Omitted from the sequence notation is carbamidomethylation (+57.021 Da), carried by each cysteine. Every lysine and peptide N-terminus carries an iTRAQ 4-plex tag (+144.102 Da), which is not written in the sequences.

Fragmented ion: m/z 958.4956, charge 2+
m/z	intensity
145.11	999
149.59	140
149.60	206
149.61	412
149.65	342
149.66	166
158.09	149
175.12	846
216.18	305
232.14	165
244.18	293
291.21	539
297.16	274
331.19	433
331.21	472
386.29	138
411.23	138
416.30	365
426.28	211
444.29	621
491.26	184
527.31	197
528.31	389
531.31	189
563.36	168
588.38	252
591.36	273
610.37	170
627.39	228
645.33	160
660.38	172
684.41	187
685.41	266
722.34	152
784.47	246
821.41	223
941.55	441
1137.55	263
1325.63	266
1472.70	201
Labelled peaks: 175.12 [y1 +R], 232.14 [y2 +G], 491.26 [y5 +GTT], 722.34 [y8 +GSS], 821.41 [y9 +V], 1137.55 [y12 +TNT], 1325.63 [y14 +ST], 1472.70 [y15 +F], 244.18 [b1 +V], 331.21 [b2 +S], 444.29 [b3 +L], 591.36 [b4 +F], 158.09 [y1-NH3], 426.28 [b3-H2O], 660.38 [b5-H2O], 216.18 [a1], 416.30 [a3], 563.36 [a4], 145.11 [whole tag]
ID: VSLFSTTNTVGSSGTTGR
Match confidence: firm
Mods: only the fixed ones
Theoretical neutral mass: 1914.9769 Da
Precursor mass error: -0.1 ppm
Explained intensity: 53%
Protein's organism: Mus musculus
Observed mass: 1914.977 Da
Peptide ends: one end was not made by the enzyme
Residues whose order the peaks leave open: S5-T6, T7-T9, G11-S13, G14-T16

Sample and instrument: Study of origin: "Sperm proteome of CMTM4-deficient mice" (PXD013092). Species: Mus musculus. The sample: material: sperm; itraq mix: Cmtm4 knockout and wild type. Digested with trypsin. Acquisition instrument: Q Exactive.